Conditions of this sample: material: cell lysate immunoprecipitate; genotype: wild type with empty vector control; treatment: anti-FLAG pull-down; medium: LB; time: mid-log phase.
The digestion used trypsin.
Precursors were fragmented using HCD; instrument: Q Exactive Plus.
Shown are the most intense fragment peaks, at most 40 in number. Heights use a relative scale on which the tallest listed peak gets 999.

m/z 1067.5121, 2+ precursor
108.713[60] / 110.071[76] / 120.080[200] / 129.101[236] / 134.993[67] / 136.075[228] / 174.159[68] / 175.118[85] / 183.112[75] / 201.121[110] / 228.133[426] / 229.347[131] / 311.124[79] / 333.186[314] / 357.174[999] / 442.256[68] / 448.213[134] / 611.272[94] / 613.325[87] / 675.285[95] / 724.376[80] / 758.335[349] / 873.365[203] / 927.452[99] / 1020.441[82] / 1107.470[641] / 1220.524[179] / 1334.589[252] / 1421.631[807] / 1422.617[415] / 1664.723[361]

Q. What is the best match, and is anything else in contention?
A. LNEISGVSNISFDFYDTGR
Probability correct: 0.99
Other possibilities: none close

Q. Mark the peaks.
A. 120.08 F immonium; 136.08 Y immonium; 175.12 y1; 183.11 internal-IS-18; 201.12 internal-IS; 228.13 b2; 333.19 y3; 357.17 b3; 448.21 y4; 611.27 y5; 758.34 y6; 873.37 y7; 1020.44 y8; 1107.47 y9; 1334.59 y11; 1421.63 y12; 1664.72 y15

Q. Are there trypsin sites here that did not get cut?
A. No, none.

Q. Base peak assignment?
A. mz=357.174; ion=b3; description=the first 3 residues (LNE), charge 1+

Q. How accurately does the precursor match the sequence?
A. Theoretical m/z 1067.5080; mass error +3.8 ppm.